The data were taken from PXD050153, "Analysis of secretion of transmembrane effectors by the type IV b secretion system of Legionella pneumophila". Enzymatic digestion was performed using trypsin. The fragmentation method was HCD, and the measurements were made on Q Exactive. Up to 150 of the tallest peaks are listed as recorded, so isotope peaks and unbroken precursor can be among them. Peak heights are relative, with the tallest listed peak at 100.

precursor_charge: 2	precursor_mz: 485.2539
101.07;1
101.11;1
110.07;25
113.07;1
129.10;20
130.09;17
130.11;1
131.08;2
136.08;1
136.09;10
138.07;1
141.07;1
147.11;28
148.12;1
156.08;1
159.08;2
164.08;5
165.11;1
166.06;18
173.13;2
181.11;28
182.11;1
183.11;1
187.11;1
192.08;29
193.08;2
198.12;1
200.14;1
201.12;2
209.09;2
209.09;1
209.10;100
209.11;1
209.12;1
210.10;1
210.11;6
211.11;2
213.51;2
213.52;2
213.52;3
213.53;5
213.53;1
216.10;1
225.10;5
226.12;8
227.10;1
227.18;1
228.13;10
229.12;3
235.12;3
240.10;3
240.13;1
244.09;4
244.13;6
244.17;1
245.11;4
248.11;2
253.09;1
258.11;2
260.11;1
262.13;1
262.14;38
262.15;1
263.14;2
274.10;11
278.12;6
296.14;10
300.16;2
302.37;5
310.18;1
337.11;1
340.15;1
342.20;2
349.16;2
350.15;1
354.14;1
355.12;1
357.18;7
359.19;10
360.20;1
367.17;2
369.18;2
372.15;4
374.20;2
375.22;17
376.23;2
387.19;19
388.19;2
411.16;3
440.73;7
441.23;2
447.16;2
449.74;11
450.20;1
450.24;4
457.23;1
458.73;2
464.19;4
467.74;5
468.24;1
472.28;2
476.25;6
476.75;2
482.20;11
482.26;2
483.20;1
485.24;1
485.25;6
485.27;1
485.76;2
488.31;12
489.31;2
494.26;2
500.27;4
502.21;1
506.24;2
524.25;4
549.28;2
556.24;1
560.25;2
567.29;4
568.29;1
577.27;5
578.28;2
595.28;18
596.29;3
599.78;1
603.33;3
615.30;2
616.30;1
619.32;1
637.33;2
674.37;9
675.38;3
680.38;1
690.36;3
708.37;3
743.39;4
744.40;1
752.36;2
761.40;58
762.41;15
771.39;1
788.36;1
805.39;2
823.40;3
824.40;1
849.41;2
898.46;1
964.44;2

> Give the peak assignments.
147.11 [y1 +K], 262.14 [y2 +D], 375.22 [y3 +I], 488.31 [y4 +I], 603.33 [y5 +D], 674.37 [y6 +A], 761.40 [y7 +S], 898.46 [y8 +H], 449.74 [y8++], 209.10 [b2 +AH], 296.14 [b3 +S], 367.17 [b4 +A], 482.20 [b5 +D], 595.28 [b6 +I], 708.37 [b7 +I], 823.40 [b8 +D], 129.10 [y1-H2O], 130.09 [y1-NH3], 244.13 [y2-H2O], 245.11 [y2-NH3], 743.39 [y7-H2O], 440.73 [y8-H2O++], 278.12 [b3-H2O], 349.16 [b4-H2O], 464.19 [b5-H2O], 577.27 [b6-H2O], 690.36 [b7-H2O], 805.39 [b8-H2O], 181.11 [a2], 567.29 [a6], 680.38 [a7], 476.25 [parent-H2O++], 485.25 [parent++], 131.08 [int(SA-CO)], 141.07 [int(SA-H2O)], 159.08 [int(SA)], 201.12 [int(DI-CO)], 225.10 [int(HS)], 227.18 [int(II)], 229.12 [int(DI)], 274.10 [int(SAD)], 300.16 [int(ADI)], 342.20 [int(DII)], 387.19 [int(SADI)], 411.16 [int(HSAD)], 457.23 [int(DIID)], 101.11 [immonium K], 110.07 [immonium H], 130.11 [y1-H2O iso1], 148.12 [y1 iso1], 182.11 [a2 iso1], 263.14 [y2 iso1], 376.23 [y3 iso1], 388.19 [int(SADI) iso1], 441.23 [y8-H2O++ iso1], 450.24 [y8++ iso1], 476.75 [parent-H2O++ iso1], 483.20 [b5 iso1], 485.76 [parent++ iso1], 489.31 [y4 iso1], 568.29 [a6 iso1], 578.28 [b6-H2O iso1], 596.29 [b6 iso1], 675.38 [y6 iso1], 744.40 [y7-H2O iso1], 762.41 [y7 iso1], 824.40 [b8 iso1]

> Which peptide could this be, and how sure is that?
AHSADIIDK
Assignment confidence: very strong

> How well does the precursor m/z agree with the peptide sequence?
theoretical_mz=485.2536; error=+0.6 ppm.

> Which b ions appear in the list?
b2, b3, b4, b5, b6, b7 and b8.